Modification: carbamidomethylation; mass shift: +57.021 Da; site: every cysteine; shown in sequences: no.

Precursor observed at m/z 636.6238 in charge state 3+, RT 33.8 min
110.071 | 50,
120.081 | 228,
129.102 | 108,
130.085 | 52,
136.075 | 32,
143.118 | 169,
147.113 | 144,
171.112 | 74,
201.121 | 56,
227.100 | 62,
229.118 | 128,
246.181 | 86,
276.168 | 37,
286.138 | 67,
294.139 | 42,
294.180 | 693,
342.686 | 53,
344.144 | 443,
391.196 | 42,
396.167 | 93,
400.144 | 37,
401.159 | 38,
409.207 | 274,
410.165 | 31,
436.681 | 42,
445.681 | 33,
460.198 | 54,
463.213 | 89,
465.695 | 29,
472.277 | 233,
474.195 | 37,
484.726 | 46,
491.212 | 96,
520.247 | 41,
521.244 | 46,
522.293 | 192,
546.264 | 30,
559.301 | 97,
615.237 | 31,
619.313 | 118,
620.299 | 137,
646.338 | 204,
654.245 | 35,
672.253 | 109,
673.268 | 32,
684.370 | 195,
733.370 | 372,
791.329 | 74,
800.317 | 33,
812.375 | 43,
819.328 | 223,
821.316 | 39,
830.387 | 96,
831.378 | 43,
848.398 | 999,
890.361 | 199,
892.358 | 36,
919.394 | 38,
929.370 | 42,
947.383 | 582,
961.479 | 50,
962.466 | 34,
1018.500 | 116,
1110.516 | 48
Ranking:
  MMHGGTGFAGIDSSSPEVK, 99%
Modifications: none | Formula: C80H126N22O28S2 | Theoretical neutral mass: 1906.8553 Da | Bond coverage: 13 of 18 | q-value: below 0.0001 | From protein: Poly(rC)-binding protein 1 (PCBP1, Q15365) | Protein's organism: Homo sapiens | Neutral mass: 1906.850 Da | Peptide ends: one end was not made by the enzyme | Order not shown by the fragments: M1-H3, G4-T6, P16-E17
What each peak is: H immonium = 110.071, F immonium = 120.081, y1-H2O = 129.102, y1-NH3 = 130.085, internal GI-CO = 143.118, y1 = 147.113, internal GI = 171.112, internal ID-CO = 201.121, internal PE = 227.100, internal ID = 229.118, y2 = 246.181, internal GID = 286.138, b3 = 400.144, b8-H2O^2 = 401.159, b8^2 = 410.165, b9-H2O^2 = 436.681, b9^2 = 445.681, y4 = 472.277, b10^2 = 474.195, y5 = 559.301, b6 = 615.237, y6 = 646.338, b7-H2O = 654.245, b7 = 672.253, y7 = 733.370, a8 = 791.329, b8 = 819.328, y8-H2O = 830.387, y8-NH3 = 831.378, y8 = 848.398, b9 = 890.361, a10 = 919.394, b10-H2O = 929.370, b10 = 947.383, y9 = 961.479, y10 = 1018.500

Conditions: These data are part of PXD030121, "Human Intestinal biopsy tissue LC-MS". organism=Homo sapiens. Biopsy ground in liquid nitrogen, TCA/acetone precipitation, urea solubilisation, reduction/alkylation, trypsin digestion; EASY-nLC 1200 nanoflow LC, Orbitrap Exploris 480, label-free. Proteolysis: trypsin. Spectra from Orbitrap Exploris 480, fragmentation method HCD.